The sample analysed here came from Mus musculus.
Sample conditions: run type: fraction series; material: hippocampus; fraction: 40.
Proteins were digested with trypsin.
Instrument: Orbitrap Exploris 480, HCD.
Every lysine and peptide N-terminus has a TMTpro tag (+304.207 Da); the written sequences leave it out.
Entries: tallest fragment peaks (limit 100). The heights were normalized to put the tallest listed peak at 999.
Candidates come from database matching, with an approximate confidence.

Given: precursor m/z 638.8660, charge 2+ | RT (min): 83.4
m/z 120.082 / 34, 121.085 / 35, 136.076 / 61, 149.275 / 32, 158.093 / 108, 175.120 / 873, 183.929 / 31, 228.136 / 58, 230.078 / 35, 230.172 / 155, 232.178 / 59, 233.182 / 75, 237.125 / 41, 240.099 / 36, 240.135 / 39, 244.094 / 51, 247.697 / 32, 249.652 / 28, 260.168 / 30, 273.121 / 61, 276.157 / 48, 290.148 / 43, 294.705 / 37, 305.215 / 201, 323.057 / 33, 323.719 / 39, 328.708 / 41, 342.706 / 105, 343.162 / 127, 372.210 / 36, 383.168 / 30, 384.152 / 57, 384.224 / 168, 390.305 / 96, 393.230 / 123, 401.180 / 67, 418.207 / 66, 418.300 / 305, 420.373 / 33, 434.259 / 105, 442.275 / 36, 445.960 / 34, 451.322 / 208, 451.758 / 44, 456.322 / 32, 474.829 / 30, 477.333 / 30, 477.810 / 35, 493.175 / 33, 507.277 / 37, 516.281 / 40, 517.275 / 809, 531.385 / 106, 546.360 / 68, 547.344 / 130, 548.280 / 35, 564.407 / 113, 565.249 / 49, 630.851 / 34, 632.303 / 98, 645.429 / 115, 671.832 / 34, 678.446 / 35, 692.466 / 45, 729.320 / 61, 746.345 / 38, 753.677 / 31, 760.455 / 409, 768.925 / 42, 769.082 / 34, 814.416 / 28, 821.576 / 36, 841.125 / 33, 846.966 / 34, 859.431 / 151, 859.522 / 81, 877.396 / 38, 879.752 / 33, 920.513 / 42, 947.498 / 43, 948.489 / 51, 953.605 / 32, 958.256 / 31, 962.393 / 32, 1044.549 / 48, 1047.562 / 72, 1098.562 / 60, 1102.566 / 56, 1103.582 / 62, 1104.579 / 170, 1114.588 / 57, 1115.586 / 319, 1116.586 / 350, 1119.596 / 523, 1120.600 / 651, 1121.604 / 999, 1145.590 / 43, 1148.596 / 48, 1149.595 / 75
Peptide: ILNDVQDR [confident]
PTMs: only the fixed ones
Precursor mass error: +5.2 ppm
Share of listed intensity explained: 36%
Residues the ladder does not order: none
Annotated peaks: y1 (175.120), y2 (290.148), y3 (418.207), y4 (517.275), y5 (632.303), y6 (746.345), y7 (859.431), b1 (418.300), b2 (531.385), b3 (645.429), b4 (760.455), b5 (859.522), y1-NH3 (158.093), y2-NH3 (273.121), y3-NH3 (401.180), y6-NH3 (729.320), a1 (390.305), internal LND (343.162), intact tag (305.215)